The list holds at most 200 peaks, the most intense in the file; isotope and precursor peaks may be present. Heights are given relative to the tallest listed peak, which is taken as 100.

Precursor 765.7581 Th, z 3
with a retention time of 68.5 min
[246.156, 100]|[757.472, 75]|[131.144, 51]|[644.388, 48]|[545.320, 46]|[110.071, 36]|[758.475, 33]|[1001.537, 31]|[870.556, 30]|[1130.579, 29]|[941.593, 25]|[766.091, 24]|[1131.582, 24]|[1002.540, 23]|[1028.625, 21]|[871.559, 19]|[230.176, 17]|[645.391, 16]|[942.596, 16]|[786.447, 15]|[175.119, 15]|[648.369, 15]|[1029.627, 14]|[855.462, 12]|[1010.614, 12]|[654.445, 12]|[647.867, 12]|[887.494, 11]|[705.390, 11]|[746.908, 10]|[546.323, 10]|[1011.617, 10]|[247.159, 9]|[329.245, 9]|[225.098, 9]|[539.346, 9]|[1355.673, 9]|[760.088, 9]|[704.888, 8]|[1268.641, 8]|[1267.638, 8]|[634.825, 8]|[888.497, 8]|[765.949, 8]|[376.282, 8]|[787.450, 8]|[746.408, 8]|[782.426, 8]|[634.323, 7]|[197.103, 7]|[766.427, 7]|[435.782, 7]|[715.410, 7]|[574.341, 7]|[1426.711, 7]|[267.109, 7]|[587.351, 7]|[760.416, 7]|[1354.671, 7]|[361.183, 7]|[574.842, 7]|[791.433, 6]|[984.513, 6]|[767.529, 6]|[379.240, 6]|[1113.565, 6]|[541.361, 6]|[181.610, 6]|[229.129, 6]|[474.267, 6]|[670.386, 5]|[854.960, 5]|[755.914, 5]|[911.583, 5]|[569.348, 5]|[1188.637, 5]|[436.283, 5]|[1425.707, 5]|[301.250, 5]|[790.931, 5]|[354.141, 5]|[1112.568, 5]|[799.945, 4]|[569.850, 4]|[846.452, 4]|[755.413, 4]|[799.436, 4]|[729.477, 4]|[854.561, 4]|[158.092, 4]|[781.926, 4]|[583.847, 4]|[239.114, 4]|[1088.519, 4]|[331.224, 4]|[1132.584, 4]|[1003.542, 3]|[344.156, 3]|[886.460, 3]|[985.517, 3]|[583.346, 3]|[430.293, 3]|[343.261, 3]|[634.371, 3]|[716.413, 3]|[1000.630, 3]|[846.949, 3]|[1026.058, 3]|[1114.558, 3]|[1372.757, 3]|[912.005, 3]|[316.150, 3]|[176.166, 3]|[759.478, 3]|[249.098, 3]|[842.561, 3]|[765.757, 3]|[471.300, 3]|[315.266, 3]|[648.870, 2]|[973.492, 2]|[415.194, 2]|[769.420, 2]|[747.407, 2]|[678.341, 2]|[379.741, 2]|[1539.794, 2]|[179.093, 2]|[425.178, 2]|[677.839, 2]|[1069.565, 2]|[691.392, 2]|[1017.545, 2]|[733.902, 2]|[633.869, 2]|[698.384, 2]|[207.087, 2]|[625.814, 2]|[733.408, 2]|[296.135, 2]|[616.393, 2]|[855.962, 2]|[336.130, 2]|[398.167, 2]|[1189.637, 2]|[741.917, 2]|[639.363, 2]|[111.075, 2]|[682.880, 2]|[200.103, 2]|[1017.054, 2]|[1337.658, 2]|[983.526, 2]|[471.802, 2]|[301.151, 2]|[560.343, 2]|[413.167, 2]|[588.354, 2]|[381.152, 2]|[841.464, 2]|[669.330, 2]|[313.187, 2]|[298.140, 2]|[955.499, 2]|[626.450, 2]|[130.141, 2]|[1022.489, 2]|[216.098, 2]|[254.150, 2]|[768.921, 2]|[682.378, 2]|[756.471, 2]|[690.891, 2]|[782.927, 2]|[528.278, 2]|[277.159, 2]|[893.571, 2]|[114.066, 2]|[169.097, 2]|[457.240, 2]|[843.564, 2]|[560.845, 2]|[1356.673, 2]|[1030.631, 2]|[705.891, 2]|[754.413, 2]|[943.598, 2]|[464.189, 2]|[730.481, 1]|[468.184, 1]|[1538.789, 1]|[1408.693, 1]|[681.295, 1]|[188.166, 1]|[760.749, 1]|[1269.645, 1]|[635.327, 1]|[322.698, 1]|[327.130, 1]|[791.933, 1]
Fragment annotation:
mz,ion
175.119,y1
246.156,y2
361.183,y3
474.267,y4
587.351,y5
715.410,y6
786.447,y7
887.494,y8
1001.537,y9
1130.579,y10
1267.638,y11
634.323,y11^2
1354.671,y12
677.839,y12^2
1425.707,y13
1538.789,y14
644.388,b4
757.472,b5
870.556,b6
941.593,b7
1028.625,b8
583.346,b9^2
647.867,b10^2
704.888,b11^2
755.413,b12^2
790.931,b13^2
854.960,b14^2
158.092,y1-17
229.129,y2-17
344.156,y3-17
457.240,y4-17
698.384,y6-17
769.420,y7-17
983.526,y9-18
984.513,y9-17
1112.568,y10-18
625.814,y11-17^2
669.330,y12-17^2
1408.693,y13-17
1010.614,b8-18
574.341,b9-18^2
746.408,b12-18^2
781.926,b13-18^2
846.452,b14-17^2
842.561,a6
1000.630,a8
765.757,p^3
197.103,int(SH-28)
200.103,int(AQ)
207.087,int(SH-18)
216.098,int(NT)
225.098,int(SH)
239.114,int(HE-28)
249.098,int(HE-18)
267.109,int(HE)
296.135,int(ASH)
298.140,int(TDV-18)
301.151,int(TAQ)
313.187,int(AQI)
316.150,int(TDV)
336.130,int(SHE-18)
354.141,int(SHE)
381.152,int(HEN)
415.194,int(NTAQ)
425.178,int(ASHE)
468.184,int(SHEN)
110.071,imm. H
130.141,reporter ion
131.144,reporter ion
111.075,imm. H+i
247.159,y2+i
574.842,b9-18^2+i
583.847,b9^2+i
588.354,y5+i
634.825,y11^2+i
635.327,y11^2+2i
645.391,b4+i
648.369,b10^2+i
648.870,b10^2+2i
678.341,y12^2+i
705.390,b11^2+i
705.891,b11^2+2i
716.413,y6+i
746.908,b12-18^2+i
747.407,b12-18^2+2i
755.914,b12^2+i
758.475,b5+i
759.478,b5+2i
787.450,y7+i
791.433,b13^2+i
791.933,b13^2+2i
843.564,a6+i
846.949,b14-17^2+i
871.559,b6+i
888.497,y8+i
942.596,b7+i
943.598,b7+2i
985.517,y9-17+i
1002.540,y9+i
1003.542,y9+2i
1011.617,b8-18+i
1029.627,b8+i
1030.631,b8+2i
1113.565,y10-18+i
1131.582,y10+i
1132.584,y10+2i
1268.641,y11+i
1269.645,y11+2i
1355.673,y12+i
1356.673,y12+2i
1426.711,y13+i
1539.794,y14+i
Proposed sequence: (tmt)-VTDVLLASHENTAQIIDAR
Confidence in the match: secure
PTMs: a TMT 6/10/11-plex tag on the N-terminus
Molecular formula: C96[13C]4H168N27[15N]O33
Calculated mass: 2294.2433 Da
Bonds covered: 15 of 18
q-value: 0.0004

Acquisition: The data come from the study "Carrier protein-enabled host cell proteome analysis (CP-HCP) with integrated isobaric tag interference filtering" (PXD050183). The material is from Escherichia coli. DH5-alpha E. coli grown in LB, lysed, trypsin-digested, TMT-labelled and multiplexed with varying carrier proteome and BSA; analysed on Orbitrap Fusion by data-dependent MS2 or SPS-MS3 with real-time search. Sample details: strain: DH5-alpha; material: cell lysate digest; medium: LB broth. Proteins were cut into peptides with trypsin. Peptides were fragmented with HCD and the spectra were recorded on Orbitrap Fusion.